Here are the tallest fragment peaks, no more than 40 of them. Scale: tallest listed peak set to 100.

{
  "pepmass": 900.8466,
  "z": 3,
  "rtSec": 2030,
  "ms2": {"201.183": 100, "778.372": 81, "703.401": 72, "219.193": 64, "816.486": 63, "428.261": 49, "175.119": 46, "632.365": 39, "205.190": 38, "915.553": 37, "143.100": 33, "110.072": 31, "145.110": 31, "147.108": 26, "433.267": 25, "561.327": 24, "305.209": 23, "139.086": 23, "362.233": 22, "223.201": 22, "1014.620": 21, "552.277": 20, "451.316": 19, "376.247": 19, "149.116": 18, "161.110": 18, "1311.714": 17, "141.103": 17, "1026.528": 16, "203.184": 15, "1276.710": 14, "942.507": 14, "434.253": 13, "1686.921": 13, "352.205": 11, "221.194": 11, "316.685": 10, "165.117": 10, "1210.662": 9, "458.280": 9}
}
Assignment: (itraq8)-GAQAAIVVFDITK(itraq8)PETFER, 0.99
Calculated mass: 2699.5108 Da
Intensity explained: 45%
Bonds covered: 14 of 18
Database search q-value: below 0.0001
Precursor neutral mass: 2699.518 Da
Stretches of unproven order: F9-D10, P14-E15, T16-E18
Annotation: 175.119: y1 +R | 552.277: y4 +TFE | 778.372: y6 +PE | 1210.662: y7 +K(itraq8) | 1311.714: y8 +T | 362.233: b1 +(itraq8)-G | 433.267: b2 +A | 561.327: b3 +Q | 632.365: b4 +A | 703.401: b5 +A | 816.486: b6 +I | 915.553: b7 +V | 1014.620: b8 +V | 1276.710: b10 +FD | 305.209: tag ion

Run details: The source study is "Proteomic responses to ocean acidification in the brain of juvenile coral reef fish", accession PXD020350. Sample origin: Acanthochromis polyacanthus. Recorded for this sample: material: whole brain; time: juvenile, 5 weeks old; extract: protein, tryptic peptides, SCX fractionated; mixed channels: control and elevated CO2 (short-term, long-term, inter-generational) for sensitive and tolerant parental phenotypes. Peptides were generated by digestion with trypsin. Recorded on Q Exactive HF.